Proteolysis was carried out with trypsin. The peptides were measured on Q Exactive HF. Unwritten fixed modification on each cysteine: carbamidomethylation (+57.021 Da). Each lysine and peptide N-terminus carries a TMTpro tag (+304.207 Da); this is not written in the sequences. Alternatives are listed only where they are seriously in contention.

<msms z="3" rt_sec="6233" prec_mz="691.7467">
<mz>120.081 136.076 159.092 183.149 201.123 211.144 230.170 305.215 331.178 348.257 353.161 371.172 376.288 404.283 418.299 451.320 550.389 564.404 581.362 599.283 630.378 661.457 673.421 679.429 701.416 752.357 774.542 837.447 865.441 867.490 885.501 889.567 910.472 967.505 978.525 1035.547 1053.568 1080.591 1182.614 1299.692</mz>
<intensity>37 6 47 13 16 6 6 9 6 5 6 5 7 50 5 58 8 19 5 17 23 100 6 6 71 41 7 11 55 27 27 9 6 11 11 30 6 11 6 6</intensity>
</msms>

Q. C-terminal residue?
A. Residue: lysine (K).

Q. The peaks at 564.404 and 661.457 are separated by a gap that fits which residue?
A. They sit 97.053 apart, and that matches proline (P) (residue mass 97.053).

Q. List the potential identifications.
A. VPEAPSWLDLPIK (almost certain, 99%)

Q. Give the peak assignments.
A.
* 159.09 = immonium W
* 183.15 = int. LP-CO
* 211.14 = int. LP
* 305.22 = whole tag
* 353.16 = int. PSW-H2O
* 371.17 = int. PSW
* 376.29 = a1
* 404.28 = b1
* 451.32 = y1
* 564.40 = y2
* 599.28 = int. PSWLD
* 630.38 = b3
* 661.46 = y3
* 673.42 = a4
* 701.42 = b4
* 774.54 = y4
* 867.49 = b6-H2O
* 885.50 = b6
* 889.57 = y5
* 1053.57 = b7-H2O
* 1299.69 = b9

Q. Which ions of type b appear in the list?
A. b1, b3, b4, b6 and b9.